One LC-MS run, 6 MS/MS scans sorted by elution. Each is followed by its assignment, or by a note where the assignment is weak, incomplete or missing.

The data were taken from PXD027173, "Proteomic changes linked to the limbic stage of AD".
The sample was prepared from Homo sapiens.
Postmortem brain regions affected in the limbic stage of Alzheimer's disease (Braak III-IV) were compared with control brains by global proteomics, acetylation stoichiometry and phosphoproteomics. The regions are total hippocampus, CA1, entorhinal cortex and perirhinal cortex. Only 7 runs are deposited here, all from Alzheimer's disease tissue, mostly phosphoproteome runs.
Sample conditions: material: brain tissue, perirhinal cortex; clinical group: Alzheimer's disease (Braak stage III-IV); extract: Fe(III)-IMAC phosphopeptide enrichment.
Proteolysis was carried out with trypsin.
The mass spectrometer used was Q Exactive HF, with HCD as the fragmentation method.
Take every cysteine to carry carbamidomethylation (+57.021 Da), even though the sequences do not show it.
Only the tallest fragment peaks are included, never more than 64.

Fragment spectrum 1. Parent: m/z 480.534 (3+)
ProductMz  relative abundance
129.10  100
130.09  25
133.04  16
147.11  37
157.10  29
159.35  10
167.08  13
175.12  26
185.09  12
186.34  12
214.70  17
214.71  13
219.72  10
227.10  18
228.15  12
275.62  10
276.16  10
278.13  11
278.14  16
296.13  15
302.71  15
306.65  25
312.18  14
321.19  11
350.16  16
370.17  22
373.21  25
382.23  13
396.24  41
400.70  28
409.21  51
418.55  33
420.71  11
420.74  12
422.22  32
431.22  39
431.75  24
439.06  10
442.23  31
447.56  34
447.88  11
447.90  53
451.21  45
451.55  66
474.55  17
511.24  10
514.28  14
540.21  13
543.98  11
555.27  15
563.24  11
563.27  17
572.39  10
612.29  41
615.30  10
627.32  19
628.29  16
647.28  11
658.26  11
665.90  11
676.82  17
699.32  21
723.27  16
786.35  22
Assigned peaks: 175.12 y1 +R, 312.18 y2 +H, 555.27 y5 +GGE, 278.14 y5++, 612.29 y6 +G, 306.65 y6++, 699.32 y7 +S, 350.16 y7++, 786.35 y8 +S, 228.15 b2 +RA, 396.24 b4-H3PO4, 723.27 b6-H2O, 447.88 precursor-H3PO4+++, 133.04 imm C(cam)
Potential peptides:
1. RAS[+79.9663]VCSSGGGEHR	confident
Modified residues: phosphorylation on S3; Elemental formula: C51H87N22O23PS; Calculated mass: 1438.5773 Da; Protein's organism: Homo sapiens; Measured neutral mass: 1438.580 Da; Order not shown by the fragments: R1-A2, S3-C5, G9-E11

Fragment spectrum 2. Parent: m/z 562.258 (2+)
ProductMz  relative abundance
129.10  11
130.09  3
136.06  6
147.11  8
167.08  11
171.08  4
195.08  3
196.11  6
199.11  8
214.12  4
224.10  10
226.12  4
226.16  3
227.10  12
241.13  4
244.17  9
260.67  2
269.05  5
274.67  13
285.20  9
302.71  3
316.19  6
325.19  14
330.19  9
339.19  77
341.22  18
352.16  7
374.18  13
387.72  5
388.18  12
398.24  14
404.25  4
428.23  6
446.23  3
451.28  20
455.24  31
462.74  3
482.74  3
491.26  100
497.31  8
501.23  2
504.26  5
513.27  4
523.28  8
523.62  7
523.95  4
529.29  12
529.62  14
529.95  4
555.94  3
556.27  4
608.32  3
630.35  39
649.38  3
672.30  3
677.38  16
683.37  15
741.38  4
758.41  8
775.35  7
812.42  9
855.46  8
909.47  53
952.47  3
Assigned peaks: 147.11 y1 +K, 404.25 y4 +SGI, 630.35 y6 +PE, 758.41 y7 +Q, 855.46 y8 +P, 428.23 y8++, 269.05 b2 +TS[+79.9663], 129.10 y1-H2O, 130.09 y1-NH3, 741.38 y7-NH3, 462.74 y9-H3PO4++, 171.08 b2-H3PO4, 513.27 precursor-H3PO4++
Potential peptides:
1. TS[+79.9663]PQPESGIK	fairly confident
Modified residues: phosphorylation on S2; Elemental formula: C44H75N12O20P; Calculated mass: 1122.4958 Da; Protein's organism: Homo sapiens; Measured neutral mass: 1122.501 Da; Order not shown by the fragments: T1-S2, P5-E6, S7-I9

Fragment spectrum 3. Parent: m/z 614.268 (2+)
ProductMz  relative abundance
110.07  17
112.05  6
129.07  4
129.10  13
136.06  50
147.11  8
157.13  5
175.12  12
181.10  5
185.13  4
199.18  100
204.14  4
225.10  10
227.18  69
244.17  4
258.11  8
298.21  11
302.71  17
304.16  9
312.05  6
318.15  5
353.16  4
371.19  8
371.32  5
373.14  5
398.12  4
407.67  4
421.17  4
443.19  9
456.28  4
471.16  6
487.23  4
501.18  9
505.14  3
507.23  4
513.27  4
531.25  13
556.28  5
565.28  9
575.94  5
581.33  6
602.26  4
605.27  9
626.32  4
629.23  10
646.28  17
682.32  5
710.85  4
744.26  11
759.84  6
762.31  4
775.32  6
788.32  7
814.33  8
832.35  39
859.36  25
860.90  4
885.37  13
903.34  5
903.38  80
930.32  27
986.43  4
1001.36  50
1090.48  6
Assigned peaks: 175.12 y1 +R, 304.16 y2 +E, 471.16 y3 +S[+79.9663], 629.23 y5 +GT, 744.26 y6 +D, 930.32 y8 +GE, 1001.36 y9 +A, 501.18 y9++, 227.18 b2 +LL, 298.21 b3 +A, 531.25 y5-H3PO4, 646.28 y6-H3PO4, 775.32 y7-H3PO4, 832.35 y8-H3PO4, 903.38 y9-H3PO4, 199.18 a2, 565.28 precursor-H3PO4++, 129.07 AG internal, 157.13 LA-CO internal, 185.13 LA internal, 258.11 AGE internal, 371.19 LAGE internal, 373.14 AGED internal
Potential peptides:
1. LLAGEDGTS[+79.9663]ER	fairly confident
Modified residues: phosphorylation on S9; Elemental formula: C46H79N14O23P; Calculated mass: 1226.5180 Da; Protein's organism: Homo sapiens; Measured neutral mass: 1226.521 Da; Order not shown by the fragments: G4-E5, G7-T8

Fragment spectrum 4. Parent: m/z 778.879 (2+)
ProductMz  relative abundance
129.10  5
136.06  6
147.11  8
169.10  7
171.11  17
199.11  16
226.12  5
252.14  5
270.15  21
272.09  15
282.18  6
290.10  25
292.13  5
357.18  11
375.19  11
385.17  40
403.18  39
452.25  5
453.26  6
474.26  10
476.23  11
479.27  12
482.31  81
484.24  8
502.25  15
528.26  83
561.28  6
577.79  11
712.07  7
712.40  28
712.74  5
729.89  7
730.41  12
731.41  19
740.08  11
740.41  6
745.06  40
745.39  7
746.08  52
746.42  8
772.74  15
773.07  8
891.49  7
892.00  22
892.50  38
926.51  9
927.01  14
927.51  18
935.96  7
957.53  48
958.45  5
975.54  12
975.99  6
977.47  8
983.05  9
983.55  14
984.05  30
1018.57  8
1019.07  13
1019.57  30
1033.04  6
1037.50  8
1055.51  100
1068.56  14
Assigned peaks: 482.31 y4, 958.45 y8, 1055.51 y9 +P, 528.26 y9++, 577.79 y10++ +V, 290.10 b3 +SDS, 403.18 b4 +L, 502.25 b5 +V, 957.53 y9-H3PO4, 1037.50 y9-H2O, 479.27 y9-H3PO4++, 272.09 b3-H2O, 385.17 b4-H2O, 484.24 b5-H2O, 977.47 b10-H3PO4, 375.19 a4, 474.26 a5, 729.89 precursor-H3PO4++
Potential peptides:
1. SDSLVPGTHT[+79.9663]PPIR	tentative
2. SDSLVPGT[+79.9663]HTPPIR	doubtful
Protein's organism: Homo sapiens; Measured neutral mass: 1555.743 Da

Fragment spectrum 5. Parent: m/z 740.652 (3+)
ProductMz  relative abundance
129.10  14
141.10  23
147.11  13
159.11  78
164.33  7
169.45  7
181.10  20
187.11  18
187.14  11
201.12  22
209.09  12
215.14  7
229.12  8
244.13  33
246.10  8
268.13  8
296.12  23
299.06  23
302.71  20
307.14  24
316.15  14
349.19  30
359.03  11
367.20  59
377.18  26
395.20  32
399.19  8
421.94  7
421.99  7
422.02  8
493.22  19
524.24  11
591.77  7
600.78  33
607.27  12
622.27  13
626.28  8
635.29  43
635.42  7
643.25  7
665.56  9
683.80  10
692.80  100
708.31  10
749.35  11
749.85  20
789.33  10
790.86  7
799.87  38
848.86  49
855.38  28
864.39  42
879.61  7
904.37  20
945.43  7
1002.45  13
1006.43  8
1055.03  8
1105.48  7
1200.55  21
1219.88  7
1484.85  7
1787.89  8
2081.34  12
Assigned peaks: 147.11 y1 +K, 307.14 y2 +C, 493.22 y3 +W, 622.27 y4 +E, 945.43 y7 +SHV, 1002.45 y8 +G, 1200.55 y10 +PT, 600.78 y10++, 848.86 y14++, 1006.43 y17++ +SVE, 209.09 b2 +[-17.0265]-QP, 296.12 b3 +S, 395.20 b4 +V, 524.24 b5 +E, 129.10 y1-H2O, 591.77 y10-H2O++, 635.29 y11-H3PO4++, 692.80 y12-H3PO4++, 749.35 y13-H3PO4++, 789.33 y13-H2O++, 799.87 y14-H3PO4++, 864.39 y15-H3PO4++, 904.37 y15-H2O++, 377.18 b4-H2O, 607.27 b6-H2O, 181.10 a2, 268.13 a3, 367.20 a4, 159.11 SV-CO internal, 187.11 SV internal, 187.14 TL-CO internal, 201.12 VE-CO internal, 215.14 TL internal, 229.12 VE internal, 316.15 SVE internal, 749.85 y13-H3PO4++ 13C
Potential peptides:
1. [-17.0265]-QPSVETLDS[+79.9663]PTGSHVEWCK	confident
Modified residues: cyclisation to pyroglutamate on the N-terminus and phosphorylation on S9; Elemental formula: C92H139N24O36PS; Calculated mass: 2218.9242 Da; Protein's organism: Homo sapiens; Measured neutral mass: 2218.934 Da; Order not shown by the fragments: Q1-P2, T6-S9, P10-T11, S13-V15

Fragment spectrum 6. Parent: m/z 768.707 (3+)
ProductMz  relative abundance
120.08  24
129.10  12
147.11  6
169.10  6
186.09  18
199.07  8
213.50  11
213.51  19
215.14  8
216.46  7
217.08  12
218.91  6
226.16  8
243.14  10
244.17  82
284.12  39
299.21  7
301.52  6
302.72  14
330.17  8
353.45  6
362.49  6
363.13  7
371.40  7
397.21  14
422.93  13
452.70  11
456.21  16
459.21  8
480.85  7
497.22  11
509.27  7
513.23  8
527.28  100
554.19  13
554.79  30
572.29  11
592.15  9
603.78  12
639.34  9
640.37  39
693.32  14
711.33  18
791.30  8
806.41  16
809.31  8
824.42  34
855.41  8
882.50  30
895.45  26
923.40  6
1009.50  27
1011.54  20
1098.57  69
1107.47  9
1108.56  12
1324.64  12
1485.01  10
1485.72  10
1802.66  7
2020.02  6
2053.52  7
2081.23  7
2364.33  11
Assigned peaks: 147.11 y1 +K, 244.17 y2 +P, 527.28 y5 +PAD, 640.37 y6 +L, 882.50 y8 +LE, 1011.54 y9 +E, 1098.57 y10 +S, 554.19 b5, 809.31 b8 +GPT, 1107.47 b11 +LAN, 129.10 y1-H2O, 226.16 y2-H2O, 509.27 y5-H2O, 456.21 b5-H3PO4, 513.23 b6-H3PO4, 711.33 b8-H3PO4, 791.30 b8-H2O, 824.42 b9-H3PO4, 895.45 b10-H3PO4, 1009.50 b11-H3PO4, 1108.56 b12-H3PO4, 1324.64 b14-H3PO4, 169.10 PA internal, 186.09 AN internal, 199.07 SE-H2O internal, 215.14 TL internal, 217.08 SE internal, 243.14 EL internal, 284.12 EGP internal, 330.17 SEL internal, 397.21 LPAD internal, 459.21 SELE internal
Potential peptides:
1. LS[+79.9663]SGEGPTLANVSELELPADPK	tentative
2. LSS[+79.9663]GEGPTLANVSELELPADPK	tentative
Protein's organism: Homo sapiens; Measured neutral mass: 2303.099 Da